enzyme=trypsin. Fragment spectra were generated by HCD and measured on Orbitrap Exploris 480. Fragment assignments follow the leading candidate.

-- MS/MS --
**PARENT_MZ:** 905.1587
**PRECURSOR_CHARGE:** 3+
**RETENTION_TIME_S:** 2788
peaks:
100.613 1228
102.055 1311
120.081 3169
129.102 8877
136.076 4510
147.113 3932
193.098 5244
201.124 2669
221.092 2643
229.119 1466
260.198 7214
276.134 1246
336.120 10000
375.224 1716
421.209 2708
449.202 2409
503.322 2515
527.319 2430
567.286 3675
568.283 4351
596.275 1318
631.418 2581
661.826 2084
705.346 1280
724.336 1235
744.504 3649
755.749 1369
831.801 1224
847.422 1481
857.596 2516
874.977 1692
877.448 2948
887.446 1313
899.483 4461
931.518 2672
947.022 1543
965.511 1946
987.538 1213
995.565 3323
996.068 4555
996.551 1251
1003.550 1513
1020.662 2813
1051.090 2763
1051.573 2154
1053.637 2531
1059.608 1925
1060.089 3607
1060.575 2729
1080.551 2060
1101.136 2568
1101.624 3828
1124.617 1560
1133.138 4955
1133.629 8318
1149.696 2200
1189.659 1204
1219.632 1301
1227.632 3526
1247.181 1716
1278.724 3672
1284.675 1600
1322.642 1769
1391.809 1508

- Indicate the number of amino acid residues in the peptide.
  Length: 22 residues.

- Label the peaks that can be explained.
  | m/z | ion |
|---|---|
| 102.06 | imm(E) |
| 120.08 | imm(F) |
| 129.10 | y1-H2O |
| 136.08 | imm(Y) |
| 147.11 | y1 |
| 193.10 | a2 |
| 201.12 | int DI-CO |
| 221.09 | b2 |
| 229.12 | int DI |
| 260.20 | y2 |
| 276.13 | int FQ |
| 336.12 | b3 |
| 375.22 | y3 |
| 421.21 | a4 |
| 449.20 | b4 |
| 503.32 | y4 |
| 596.28 | b5 |
| 631.42 | y5 |
| 661.83 | b11^2 |
| 724.34 | b6 |
| 744.50 | y6 |
| 847.42 | b14^2 |
| 857.60 | y7 |
| 874.98 | y14^2 |
| 899.48 | p-NH3^3 |
| 931.52 | y15^2 |
| 965.51 | b8 |
| 995.57 | y16^2 |
| 996.07 | y16^2 iso1 |
| 1020.66 | y8 |
| 1051.09 | y17-NH3^2 |
| 1059.61 | y17^2 |
| 1124.62 | y18-NH3^2 |
| 1133.14 | y18^2 |
| 1149.70 | y9 |
| 1189.66 | y19^2 |
| 1227.63 | b20^2 |
| 1247.18 | y20^2 |
| 1278.72 | y10 |
| 1322.64 | b11 |
| 1391.81 | y11 |

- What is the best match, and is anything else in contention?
  GYDIFQKINNEIEEYLLKKDLK
Match confidence: very high, 99%
Close rivals: -

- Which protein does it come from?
  Dihydroorotate dehydrogenase (pyrD, Q6M033, Methanococcus maripaludis), residues 273 to 294.

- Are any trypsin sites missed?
  Total missed: 3 (after K7, K18 and K19).